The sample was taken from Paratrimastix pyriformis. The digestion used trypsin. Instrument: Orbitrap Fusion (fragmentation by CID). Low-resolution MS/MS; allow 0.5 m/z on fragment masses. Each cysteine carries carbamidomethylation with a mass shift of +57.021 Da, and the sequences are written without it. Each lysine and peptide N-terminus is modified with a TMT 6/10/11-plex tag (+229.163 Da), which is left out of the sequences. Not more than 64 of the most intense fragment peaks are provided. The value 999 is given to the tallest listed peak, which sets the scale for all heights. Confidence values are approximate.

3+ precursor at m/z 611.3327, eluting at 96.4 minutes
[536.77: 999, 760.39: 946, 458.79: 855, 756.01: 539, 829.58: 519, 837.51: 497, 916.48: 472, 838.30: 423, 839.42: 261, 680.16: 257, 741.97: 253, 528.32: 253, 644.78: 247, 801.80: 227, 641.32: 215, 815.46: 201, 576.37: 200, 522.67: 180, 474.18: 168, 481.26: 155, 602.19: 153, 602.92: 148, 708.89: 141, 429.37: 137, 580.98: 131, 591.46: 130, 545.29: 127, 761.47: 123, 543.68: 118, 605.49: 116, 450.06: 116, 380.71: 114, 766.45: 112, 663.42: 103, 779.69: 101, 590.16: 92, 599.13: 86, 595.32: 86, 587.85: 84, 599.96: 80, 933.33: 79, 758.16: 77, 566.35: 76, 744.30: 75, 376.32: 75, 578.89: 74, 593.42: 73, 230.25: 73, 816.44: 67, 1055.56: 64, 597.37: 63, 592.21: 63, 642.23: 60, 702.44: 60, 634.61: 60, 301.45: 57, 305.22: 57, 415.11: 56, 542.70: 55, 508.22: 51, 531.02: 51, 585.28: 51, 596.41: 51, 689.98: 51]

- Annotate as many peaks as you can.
  y4	566.35
y5 +P	663.42
y6 +P	760.39
y6(2+)	380.71
y11(2+)	702.44
y12(2+) +Q	766.45
b2 +AQ	429.37
b3 +V	528.32
b4 +L	641.32
b7(2+) +CDR	536.77
b8(2+) +P	585.28
b11(2+) +PPF	756.01
b12(2+) +F	829.58
y2-17	305.22
b7-17	1055.56
b8-18(2+)	576.37
y7(2+) or b6(2+)	458.79
y7 or b6	916.48
parent-18(3+)	605.49
b4 iso1	642.23
y6 iso1	761.47

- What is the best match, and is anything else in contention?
  AQVLCDRPPPFFR
Probability correct: 99%

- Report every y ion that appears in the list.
  y4, y5, y6, y11 and y12.

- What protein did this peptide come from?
  UDP-glycosyltransferase TURAN (PAPYR_6104, A0ABQ8ULF1), residues 234 to 246.